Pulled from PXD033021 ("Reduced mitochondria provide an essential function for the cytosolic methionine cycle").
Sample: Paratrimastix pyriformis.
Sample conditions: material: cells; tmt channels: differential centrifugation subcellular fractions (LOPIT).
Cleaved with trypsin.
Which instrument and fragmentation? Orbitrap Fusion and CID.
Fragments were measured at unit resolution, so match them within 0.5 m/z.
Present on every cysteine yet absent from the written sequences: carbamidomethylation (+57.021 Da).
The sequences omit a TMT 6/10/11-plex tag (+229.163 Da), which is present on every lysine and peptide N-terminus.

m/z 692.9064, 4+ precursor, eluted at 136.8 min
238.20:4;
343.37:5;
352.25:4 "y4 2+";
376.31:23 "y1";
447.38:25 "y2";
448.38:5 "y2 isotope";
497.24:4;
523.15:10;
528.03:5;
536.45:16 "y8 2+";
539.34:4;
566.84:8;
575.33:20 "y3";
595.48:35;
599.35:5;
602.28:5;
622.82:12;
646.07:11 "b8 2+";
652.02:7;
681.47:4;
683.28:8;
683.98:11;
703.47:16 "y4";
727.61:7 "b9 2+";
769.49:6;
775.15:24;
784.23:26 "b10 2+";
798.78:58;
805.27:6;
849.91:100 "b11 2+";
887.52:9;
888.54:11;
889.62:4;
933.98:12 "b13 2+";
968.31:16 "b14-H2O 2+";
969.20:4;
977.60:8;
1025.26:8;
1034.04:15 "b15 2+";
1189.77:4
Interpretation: FKGEALVSYLMPASIQQAK (confidence 99%)
Calculated monoisotopic mass: 2767.5915 Da | Precursor error: +1.8 ppm | Matched intensity: 52% | Bonds covered: 9 of 18 | Species: Paratrimastix pyriformis | Order not shown by the fragments: F1-S8, P12-A13, S14-I15